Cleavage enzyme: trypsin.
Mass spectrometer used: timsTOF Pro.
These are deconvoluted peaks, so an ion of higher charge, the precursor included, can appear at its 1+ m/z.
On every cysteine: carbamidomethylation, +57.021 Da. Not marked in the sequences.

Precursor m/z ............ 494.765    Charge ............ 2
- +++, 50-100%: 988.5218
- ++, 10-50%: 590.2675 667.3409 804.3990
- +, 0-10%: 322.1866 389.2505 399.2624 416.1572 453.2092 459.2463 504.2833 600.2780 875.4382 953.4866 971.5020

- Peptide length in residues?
  A total of 7 residues.

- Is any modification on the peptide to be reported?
  Modified: yes (hydroxyisobutyrylation on K3).

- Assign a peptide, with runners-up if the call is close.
  ALK(+86.04)HYDR 90%

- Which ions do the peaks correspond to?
  - b3, 399.2624
- y3, 453.2092
- y6^2, 459.2463
- y4, 590.2675
- y5, 804.3990
- prec, 988.5218

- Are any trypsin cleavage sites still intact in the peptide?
  No missed sites.

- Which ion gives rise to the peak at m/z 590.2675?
  m/z 590.2675 represents y4, namely the last 4 residues (HYDR), charge 1+.

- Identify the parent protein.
  Stress-induced-phosphoprotein 1 (Stip1, Q60864), residues 244 to 250.